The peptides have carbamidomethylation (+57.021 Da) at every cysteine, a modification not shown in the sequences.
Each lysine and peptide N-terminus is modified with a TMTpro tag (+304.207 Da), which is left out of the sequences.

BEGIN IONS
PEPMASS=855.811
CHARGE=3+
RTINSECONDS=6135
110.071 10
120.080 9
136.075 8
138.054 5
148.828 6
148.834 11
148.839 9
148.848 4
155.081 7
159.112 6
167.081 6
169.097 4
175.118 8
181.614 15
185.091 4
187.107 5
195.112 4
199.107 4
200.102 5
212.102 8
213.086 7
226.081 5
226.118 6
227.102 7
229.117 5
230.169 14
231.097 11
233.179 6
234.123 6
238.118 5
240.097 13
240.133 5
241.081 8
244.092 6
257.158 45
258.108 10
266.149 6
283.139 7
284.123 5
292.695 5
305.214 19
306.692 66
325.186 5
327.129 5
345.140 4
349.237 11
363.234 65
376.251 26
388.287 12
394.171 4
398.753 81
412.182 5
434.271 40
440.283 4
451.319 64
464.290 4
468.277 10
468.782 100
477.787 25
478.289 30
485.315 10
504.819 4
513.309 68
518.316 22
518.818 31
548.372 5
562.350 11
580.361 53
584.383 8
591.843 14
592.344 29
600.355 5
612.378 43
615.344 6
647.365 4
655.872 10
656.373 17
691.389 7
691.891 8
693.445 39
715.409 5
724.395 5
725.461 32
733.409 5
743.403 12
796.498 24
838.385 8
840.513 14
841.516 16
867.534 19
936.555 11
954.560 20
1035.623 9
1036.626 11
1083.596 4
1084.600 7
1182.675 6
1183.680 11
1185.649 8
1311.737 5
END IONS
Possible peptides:
1. AHVLAASVEQATENFLEK: highly likely
Modified residues: only the fixed ones; Matched intensity: 73%; Residues the ladder does not order: V8-E9, E13-N14
Fragment matches:
* 110.071 = Imm-H
* 120.080 = Imm-F
* 159.112 = int SV-CO
* 169.097 = int SV-H2O
* 187.107 = int SV
* 200.102 = int QA
* 213.086 = int TE-H2O
* 226.081 = int EN-H2O
* 229.117 = int VE
* 231.097 = int TE
* 240.097 = int EQ-H2O
* 244.092 = int EN
* 257.158 = b(2)++
* 258.108 = int EQ
* 305.214 = intact tag
* 306.692 = b(3)++
* 327.129 = int TEN-H2O
* 345.140 = int TEN
* 363.234 = b(4)++
* 376.251 = b(1)
* 398.753 = b(5)++
* 434.271 = b(6)++
* 451.319 = y(1)
* 468.782 = b(7)-H2O++
* 477.787 = b(7)++
* 478.289 = b(7)++ isotope
* 485.315 = a(2)
* 513.309 = b(2)
* 518.316 = b(8)-H2O++
* 562.350 = y(2)-H2O
* 580.361 = y(2)
* 584.383 = a(3)
* 591.843 = b(9)++
* 612.378 = b(3)
* 655.872 = b(10)++
* 691.389 = b(11)++
* 691.891 = b(11)++ isotope
* 693.445 = y(3)
* 725.461 = b(4)
* 796.498 = b(5)
* 840.513 = y(4)
* 867.534 = b(6)
* 936.555 = b(7)-H2O
* 954.560 = b(7)
* 1035.623 = b(8)-H2O
* 1036.626 = b(8)-H2O isotope
* 1083.596 = y(6)
* 1182.675 = b(9)

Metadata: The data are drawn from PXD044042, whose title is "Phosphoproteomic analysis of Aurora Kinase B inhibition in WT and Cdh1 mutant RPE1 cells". The sample derives from Homo sapiens. Sample conditions: strain: RPE1; material: cells; tmt mix: wild type and Cdh1 mutant, barasertib and untreated. The protein sample was treated with trypsin for digestion. Instrument: Orbitrap Eclipse; fragmentation: HCD.